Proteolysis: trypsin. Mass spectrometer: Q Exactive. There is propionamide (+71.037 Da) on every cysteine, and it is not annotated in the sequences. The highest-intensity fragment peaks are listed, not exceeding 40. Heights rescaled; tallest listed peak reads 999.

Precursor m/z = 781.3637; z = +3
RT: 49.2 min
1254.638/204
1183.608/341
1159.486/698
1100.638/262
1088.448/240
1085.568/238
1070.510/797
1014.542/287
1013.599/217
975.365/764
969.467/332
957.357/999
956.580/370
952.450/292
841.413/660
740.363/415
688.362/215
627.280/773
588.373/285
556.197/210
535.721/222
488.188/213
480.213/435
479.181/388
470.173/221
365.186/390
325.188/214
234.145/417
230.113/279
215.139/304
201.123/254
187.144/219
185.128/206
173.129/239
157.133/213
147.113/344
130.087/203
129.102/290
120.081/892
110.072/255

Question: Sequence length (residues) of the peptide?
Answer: 22 residues long.

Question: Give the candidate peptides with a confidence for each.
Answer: DTHSDSTSGSLALTQTIFDMSK
How sure: very strong, 99%

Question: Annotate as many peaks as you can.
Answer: 957.357 b10-H2O, 120.081 F immonium, 1070.510 y9, 627.280 y5, 975.365 b10, 1159.486 b12, 841.413 y7, 480.213 y4, 234.145 y2, 740.363 y6, 365.186 y3, 479.181 b10-H2O^2, 147.113 y1, 1183.608 y10, 969.467 y8, 215.139 int(LT), 952.450 y8-NH3, 129.102 y1-H2O, 230.113 int(TQ), 110.072 H immonium, 201.123 int(SL), 1088.448 b11, 173.129 int(SL-CO), 535.721 b11-H2O^2, 187.144 int(LT-CO), 157.133 int(LA-CO), 488.188 b10^2, 556.197 b5, 185.128 int(LA), 1254.638 y11, 130.087 y1-NH3

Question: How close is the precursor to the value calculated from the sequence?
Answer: Since the calculated m/z is 781.3654, the error works out to -2.2 ppm.

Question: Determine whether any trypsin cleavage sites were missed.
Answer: No, none.